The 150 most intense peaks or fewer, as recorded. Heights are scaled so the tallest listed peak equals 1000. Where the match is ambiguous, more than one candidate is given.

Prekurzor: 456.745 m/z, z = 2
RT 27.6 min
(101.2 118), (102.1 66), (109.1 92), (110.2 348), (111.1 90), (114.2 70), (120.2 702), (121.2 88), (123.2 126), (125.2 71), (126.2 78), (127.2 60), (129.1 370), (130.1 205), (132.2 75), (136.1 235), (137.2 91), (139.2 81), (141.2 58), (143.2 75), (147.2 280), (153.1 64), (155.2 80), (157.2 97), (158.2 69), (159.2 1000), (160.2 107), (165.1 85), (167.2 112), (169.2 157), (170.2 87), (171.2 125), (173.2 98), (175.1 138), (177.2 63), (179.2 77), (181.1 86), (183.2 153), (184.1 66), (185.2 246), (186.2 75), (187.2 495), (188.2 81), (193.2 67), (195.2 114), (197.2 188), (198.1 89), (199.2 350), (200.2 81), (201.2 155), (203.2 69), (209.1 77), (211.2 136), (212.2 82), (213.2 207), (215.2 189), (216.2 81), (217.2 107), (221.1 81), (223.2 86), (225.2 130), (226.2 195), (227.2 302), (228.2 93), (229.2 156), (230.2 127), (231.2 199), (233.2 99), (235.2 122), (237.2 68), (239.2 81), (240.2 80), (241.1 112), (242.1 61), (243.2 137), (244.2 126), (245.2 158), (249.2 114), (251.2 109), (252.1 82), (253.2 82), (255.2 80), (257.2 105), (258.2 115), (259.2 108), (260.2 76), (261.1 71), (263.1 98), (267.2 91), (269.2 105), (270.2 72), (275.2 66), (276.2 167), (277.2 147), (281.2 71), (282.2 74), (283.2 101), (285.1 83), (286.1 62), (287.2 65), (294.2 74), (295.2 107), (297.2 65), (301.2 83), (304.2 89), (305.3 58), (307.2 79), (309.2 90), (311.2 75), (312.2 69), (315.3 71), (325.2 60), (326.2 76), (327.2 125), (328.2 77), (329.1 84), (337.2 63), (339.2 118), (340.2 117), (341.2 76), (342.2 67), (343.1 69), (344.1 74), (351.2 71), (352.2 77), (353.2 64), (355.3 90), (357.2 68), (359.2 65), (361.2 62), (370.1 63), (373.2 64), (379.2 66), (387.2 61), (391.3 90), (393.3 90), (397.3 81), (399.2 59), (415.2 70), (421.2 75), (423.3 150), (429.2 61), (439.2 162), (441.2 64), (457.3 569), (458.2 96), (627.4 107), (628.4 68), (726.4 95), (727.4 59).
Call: SVVGFFEK
Posterior probability: 98%
Mods: none
Theoretical neutral mass: 911.4753 Da
Explained intensity: 21%
Backbone bonds with an ion: 5 of 7
Protein: Protein disulfide-isomerase (LOC409911, A0A7M7TFL1)
Taxon: Apis mellifera
Order taken from the database: S1-V2, G4-F5
Fragment ions: imm(F) (120.2), y1-H2O+ (129.1), y1+ (147.2), a2+ (159.2), b2-H2O+ (169.2), b2+ (187.2), a3+ or y2-H2O+ (258.2), y2+ (276.2), b4-H2O+ (325.2), y3+ (423.3), y5+ (627.4), y6+ (726.4)

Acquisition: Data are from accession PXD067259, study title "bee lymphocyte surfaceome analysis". The biological source of the sample is Apis mellifera. The sample: material: hemocytes; extract: cell-surface tryptic shaving peptides. Digestion of the proteins employed trypsin. Acquisition: HCD on Orbitrap Exploris 240. Fragment m/z values are accurate only to about 0.5.